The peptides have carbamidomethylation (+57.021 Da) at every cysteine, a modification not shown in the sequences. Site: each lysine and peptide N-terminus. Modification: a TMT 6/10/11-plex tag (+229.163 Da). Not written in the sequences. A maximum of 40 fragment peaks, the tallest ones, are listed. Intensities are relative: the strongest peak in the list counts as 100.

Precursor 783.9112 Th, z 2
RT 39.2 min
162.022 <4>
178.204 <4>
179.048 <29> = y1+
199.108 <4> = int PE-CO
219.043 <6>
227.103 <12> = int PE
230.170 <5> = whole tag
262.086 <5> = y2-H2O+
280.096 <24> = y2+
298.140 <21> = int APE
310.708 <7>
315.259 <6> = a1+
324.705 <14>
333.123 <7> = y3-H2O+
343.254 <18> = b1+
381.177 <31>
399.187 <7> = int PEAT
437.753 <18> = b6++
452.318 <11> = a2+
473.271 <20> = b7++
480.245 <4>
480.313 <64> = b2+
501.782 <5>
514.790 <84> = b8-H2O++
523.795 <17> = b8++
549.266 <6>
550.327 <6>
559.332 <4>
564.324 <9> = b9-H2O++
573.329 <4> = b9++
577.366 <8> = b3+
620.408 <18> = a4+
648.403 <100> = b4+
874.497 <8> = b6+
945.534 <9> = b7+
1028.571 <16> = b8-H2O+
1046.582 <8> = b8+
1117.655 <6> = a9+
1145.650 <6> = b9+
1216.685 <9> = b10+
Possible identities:
  LHPAPEATVAATC (99%)
PTMs: only the fixed ones | Formula: C65[13C]4H112N17[15N]O21S | Monoisotopic mass: 1565.8075 Da | Mass error: +0.2 ppm | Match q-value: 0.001 | Organism: Mus musculus | Measured neutral mass: 1565.808 Da | Order not fixed by the main ion series: P5-E6

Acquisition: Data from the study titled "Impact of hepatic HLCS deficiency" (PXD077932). The sample was sourced from Mus musculus. The sample: run type: fraction series; material: liver; genotype: Hlcs floxed; time: 24 h fasted; tmt mix: eGFP-injected control and iCre-injected Hlcs liver knockout; fraction: 16. Digestion protease: trypsin. Instrument = Orbitrap Fusion Lumos; fragmentation = HCD.